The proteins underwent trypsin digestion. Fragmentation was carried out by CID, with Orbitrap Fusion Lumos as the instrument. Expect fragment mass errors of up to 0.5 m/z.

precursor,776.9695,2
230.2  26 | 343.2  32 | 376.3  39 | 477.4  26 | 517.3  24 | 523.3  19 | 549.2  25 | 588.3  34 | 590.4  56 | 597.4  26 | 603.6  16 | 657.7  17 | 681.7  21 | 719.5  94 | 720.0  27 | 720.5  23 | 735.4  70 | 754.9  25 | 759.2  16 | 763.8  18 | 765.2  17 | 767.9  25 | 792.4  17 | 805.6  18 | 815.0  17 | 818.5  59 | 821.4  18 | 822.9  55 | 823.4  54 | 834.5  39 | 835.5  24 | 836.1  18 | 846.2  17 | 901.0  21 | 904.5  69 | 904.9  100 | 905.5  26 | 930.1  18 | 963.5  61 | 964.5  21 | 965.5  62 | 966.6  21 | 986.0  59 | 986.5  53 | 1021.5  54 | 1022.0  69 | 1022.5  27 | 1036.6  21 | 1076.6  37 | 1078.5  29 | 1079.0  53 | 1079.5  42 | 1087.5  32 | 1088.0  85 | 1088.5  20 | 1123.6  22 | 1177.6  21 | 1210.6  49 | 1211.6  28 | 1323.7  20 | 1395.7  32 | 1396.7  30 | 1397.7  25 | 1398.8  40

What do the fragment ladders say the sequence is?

Precursor m/z 776.9695, charge 2+, neutral mass 1551.924 Da.

The y series goes from the C-terminus, and its starting value is water plus a proton (19.018):
y1 376.3: +357.3 = K(+229.16)
y2 477.4: +101.1 = T
y3 590.4: +113.0 = L/I
y4 719.5: +129.1 = E
y5 818.5: +99.0 = V
y6 965.5: +147.0 = F
y7 1036.6: +71.1 = A
y8 1123.6: +87.0 = S
y9 1210.6: +87.0 = S
Whole peptide (MH+) minus the last y ion: 342.3 = L/I with the terminal +229.16

Take a proton (1.007) as the start and read the b series from the N-terminus:
b1 343.2: +342.2 = L/I with the terminal +229.16
b3 517.3: +174.1 = perhaps S + S
b4 588.3: +71.0 = A
b5 735.4: +147.1 = F
b6 834.5: +99.1 = V
b7 963.5: +129.0 = E
b8 1076.6: +113.1 = L/I
b9 1177.6: +101.0 = T
Subtracting water and the last b ion from MH+: 357.3 = K(+229.16)

The matched peptide reads [+229.1629]-LSSAFVELTK[+229.1629] and has a calculated mass of 1551.928 Da. These steps cannot tell L from I.

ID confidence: confident
Labelled peaks: 376.3 y1 | 477.4 y2 | 590.4 y3 | 719.5 y4 | 818.5 y5 | 965.5 y6 | 1036.6 y7 | 1123.6 y8 | 1210.6 y9 | 343.2 b1 | 517.3 b3 | 588.3 b4 | 735.4 b5 | 834.5 b6 | 963.5 b7 | 1076.6 b8 | 1177.6 b9 | 767.9 parent-H2O 2+ | 835.5 b6 M+1 | 964.5 b7 M+1 | 966.6 y6 M+1 | 1211.6 y9 M+1